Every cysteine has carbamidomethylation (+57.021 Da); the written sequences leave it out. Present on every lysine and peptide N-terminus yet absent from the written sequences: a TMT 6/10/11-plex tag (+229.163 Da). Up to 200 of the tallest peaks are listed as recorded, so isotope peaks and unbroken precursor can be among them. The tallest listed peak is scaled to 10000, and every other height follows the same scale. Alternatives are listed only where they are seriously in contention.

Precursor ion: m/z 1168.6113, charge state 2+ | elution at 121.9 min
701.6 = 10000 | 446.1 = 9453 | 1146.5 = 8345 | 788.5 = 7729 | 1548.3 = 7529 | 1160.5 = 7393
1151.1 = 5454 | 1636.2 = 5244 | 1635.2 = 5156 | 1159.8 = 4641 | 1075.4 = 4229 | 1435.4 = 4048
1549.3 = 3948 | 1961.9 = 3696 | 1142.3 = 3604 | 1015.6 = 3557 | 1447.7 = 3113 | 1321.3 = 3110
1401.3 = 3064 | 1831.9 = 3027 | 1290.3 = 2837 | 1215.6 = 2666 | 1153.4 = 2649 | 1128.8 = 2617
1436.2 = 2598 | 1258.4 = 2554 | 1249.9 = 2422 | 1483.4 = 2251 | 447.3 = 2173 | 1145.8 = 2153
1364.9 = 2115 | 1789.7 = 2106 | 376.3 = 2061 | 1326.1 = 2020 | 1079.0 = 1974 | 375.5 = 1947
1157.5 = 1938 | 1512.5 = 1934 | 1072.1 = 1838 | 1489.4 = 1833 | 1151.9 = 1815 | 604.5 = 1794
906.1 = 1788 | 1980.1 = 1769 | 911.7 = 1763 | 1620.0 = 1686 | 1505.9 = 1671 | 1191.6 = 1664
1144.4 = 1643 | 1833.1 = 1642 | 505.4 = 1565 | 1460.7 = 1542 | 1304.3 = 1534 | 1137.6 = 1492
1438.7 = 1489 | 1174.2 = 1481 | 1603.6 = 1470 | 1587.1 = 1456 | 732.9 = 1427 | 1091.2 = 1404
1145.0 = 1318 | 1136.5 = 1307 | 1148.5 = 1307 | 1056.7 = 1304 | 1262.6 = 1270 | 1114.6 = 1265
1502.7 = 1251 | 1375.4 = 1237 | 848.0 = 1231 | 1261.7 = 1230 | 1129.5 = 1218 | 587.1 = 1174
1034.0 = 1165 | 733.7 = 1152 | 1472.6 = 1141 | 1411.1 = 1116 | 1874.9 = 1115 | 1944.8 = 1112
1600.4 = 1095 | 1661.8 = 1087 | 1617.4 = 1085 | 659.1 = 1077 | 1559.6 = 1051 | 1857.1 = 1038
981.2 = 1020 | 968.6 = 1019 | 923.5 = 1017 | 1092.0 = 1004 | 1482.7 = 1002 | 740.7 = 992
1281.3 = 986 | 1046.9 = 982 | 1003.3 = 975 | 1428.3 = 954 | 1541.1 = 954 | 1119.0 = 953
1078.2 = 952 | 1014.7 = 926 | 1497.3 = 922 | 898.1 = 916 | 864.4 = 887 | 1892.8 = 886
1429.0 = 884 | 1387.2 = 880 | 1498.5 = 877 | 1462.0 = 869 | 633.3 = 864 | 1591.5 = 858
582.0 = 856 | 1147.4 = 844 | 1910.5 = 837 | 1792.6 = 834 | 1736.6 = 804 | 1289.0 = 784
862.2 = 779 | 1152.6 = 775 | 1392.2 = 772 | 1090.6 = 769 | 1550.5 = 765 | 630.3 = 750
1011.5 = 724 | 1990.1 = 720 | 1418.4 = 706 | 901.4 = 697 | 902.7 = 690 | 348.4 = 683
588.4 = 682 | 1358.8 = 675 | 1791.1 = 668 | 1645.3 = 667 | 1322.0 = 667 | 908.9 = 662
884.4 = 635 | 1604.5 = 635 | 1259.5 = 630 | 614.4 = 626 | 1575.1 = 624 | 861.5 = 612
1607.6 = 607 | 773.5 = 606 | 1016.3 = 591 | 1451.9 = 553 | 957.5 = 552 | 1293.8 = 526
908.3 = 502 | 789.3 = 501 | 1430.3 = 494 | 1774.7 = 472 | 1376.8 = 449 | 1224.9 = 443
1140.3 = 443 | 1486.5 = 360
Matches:
1. TDTGENNNVFNLSPVEK: confident
Mods: only the fixed ones
Molecular formula: C95[13C]8H164N24[15N]2O35
Mass error: +0.8 ppm
Cleavages seen: 10 of 16
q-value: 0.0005
Species: Mus musculus
Fragment matches: 376.3 [y(1)+], 446.1 [b(2)+], 505.4 [y(2)+], 582.0 [y(8)++], 604.5 [y(3)+ or b(4)+], 701.6 [y(4)+], 788.5 [y(5)+], 884.4 [y(6)-NH3+], 901.4 [y(6)+], 1015.6 [y(7)+], 1075.4 [b(8)+], 1157.5 [b(9)-NH3+], 1159.8 [prec-H2O++], 1160.5 [prec-NH3++], 1261.7 [y(9)+], 1321.3 [b(10)+], 1358.8 [y(10)-NH3+], 1435.4 [b(11)+], 1789.7 [y(14)+], 1831.9 [b(15)+], 1833.1 [b(15)+ isotope]

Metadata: Species in the dataset: Homo sapiens and Mus musculus. Experimental condition: material: hippocampus; tmt channels: Ubqln2 knockout and wild type littermates mixed; method: TMT10-plex SPS-MS3, Orbitrap Fusion; fraction: 4. Protein cleavage by trypsin. Fragmentation: CID. Fragment tolerance: 0.5 m/z.